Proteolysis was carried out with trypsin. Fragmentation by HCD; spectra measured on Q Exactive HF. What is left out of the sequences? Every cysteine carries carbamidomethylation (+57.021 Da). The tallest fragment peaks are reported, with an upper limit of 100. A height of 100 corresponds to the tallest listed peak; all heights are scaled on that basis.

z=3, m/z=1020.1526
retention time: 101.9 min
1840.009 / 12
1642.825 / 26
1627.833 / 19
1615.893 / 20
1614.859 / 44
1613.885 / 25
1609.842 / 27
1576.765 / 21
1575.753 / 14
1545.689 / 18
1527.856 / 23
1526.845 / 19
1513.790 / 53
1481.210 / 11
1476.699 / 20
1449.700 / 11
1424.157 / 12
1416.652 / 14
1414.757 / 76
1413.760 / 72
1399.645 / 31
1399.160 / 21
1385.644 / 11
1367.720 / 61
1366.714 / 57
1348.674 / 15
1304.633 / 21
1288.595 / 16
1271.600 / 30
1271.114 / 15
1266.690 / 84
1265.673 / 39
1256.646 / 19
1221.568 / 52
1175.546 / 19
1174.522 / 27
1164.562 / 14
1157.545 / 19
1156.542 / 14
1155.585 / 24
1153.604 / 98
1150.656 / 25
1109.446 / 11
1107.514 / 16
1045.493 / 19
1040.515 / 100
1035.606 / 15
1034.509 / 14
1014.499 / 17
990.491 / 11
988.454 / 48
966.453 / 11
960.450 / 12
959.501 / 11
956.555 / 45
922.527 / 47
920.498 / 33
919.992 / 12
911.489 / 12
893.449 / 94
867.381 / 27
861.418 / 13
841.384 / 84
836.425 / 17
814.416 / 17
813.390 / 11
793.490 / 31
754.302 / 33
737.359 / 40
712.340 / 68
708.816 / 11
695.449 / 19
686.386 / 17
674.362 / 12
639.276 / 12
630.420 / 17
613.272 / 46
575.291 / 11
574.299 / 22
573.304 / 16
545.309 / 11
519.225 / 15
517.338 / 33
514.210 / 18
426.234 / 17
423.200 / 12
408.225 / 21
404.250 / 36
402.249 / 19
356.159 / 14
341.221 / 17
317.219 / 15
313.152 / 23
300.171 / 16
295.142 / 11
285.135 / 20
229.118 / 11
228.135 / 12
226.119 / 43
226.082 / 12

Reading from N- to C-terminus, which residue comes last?
K, that is, lysine.

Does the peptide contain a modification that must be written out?
No modification to report.

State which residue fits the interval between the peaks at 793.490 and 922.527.
The interval measures 129.037 and matches glutamate (E), residue mass 129.043.

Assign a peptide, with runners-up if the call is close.
HFNDVVEFGENQEFTDDIEYLLSGLK, very high, 99%

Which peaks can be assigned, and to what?
841.384 [b7]; 712.340 [b6]; 1367.720 [y12 13C]; 1366.714 [y12]; 1513.790 [y13]; 988.454 [b8]; 922.527 [y8]; 613.272 [b5]; 1265.673 [y11]; 404.250 [y4]; 517.338 [y5]; 793.490 [y7]; 1174.522 [b10]; 1642.825 [y14]; 1150.656 [y10]; 285.135 [b2]; 1045.493 [b9]; 514.210 [b4]; 1545.689 [b13]; 630.420 [y6]; 317.219 [y3]; 1035.606 [y9]; 519.225 [int. NQEF]; 813.390 [y14-17^2+]; 708.816 [b12^2+]